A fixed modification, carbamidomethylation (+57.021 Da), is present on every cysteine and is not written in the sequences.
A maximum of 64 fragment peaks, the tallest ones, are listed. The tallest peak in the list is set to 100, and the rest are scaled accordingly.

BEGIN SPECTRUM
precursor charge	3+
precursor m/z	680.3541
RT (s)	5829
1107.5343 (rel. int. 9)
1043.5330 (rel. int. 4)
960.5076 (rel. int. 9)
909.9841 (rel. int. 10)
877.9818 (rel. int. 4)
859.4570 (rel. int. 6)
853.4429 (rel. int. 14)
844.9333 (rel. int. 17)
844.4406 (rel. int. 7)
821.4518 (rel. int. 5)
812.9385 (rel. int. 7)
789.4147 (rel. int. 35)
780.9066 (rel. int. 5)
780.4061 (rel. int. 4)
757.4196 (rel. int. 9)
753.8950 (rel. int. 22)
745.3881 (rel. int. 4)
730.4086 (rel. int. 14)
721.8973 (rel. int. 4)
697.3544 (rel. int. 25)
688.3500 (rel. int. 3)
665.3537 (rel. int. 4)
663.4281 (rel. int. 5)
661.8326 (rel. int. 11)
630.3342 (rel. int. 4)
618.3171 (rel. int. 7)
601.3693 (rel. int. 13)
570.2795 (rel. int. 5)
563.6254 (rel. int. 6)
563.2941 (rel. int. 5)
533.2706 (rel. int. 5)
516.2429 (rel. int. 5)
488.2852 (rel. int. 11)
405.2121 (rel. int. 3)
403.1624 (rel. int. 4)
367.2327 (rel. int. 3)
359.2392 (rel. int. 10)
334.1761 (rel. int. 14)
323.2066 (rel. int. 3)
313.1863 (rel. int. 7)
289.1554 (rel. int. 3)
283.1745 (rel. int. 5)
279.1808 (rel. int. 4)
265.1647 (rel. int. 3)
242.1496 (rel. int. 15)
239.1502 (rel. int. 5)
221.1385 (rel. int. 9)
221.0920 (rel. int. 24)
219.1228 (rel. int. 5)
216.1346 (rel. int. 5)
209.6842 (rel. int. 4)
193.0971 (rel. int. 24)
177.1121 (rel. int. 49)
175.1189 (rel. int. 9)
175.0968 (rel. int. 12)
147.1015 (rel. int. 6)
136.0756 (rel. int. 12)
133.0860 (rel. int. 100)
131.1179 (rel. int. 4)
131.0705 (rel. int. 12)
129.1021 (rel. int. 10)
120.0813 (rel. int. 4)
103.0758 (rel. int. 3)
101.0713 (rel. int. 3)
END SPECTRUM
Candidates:
* GYLQALASKM[Oxidation]TEELEALR (firm)
Monoisotopic mass: 2038.0405 Da
Error: -0.0 ppm
Share of listed intensity explained: 58%
Stretches of unproven order: G1-Y2, A16-L17
Ion assignments:
- immonium Q, 101.07
- immonium Y, 136.08
- y1, 175.12
- a2, 193.10
- SK internal, 216.13
- b2, 221.09
- LQ internal, 242.15
- LQA internal, 313.19
- b3, 334.18
- y3, 359.24
- YLQ internal, 405.21
- y4, 488.29
- b5-NH3, 516.24
- b5, 533.27
- y5, 601.37
- y10^2, 618.32
- y11^2, 661.83
- y12-CH4SO^2, 665.35
- y12-H2O^2, 688.35
- y12^2, 697.35
- y13-CH4SO^2, 721.90
- y6, 730.41
- y13-NH3^2, 745.39
- y13^2, 753.90
- y14-CH4SO^2, 757.42
- y14-H2O^2, 780.41
- y14-NH3^2, 780.91
- y14^2, 789.41
- y15-H2O^2, 844.44
- y15-NH3^2, 844.93
- y15^2, 853.44
- y7, 859.46
- y16-CH4SO^2, 877.98
- y16^2, 909.98
- y8, 960.51
- y9-CH4SO, 1043.53
- y9, 1107.53

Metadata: Sampled organism(s): Homo sapiens. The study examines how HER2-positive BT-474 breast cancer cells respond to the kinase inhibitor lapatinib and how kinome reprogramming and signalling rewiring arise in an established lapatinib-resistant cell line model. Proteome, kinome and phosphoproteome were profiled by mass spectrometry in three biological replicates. For digestion, trypsin was used. Method used for fragmentation: HCD.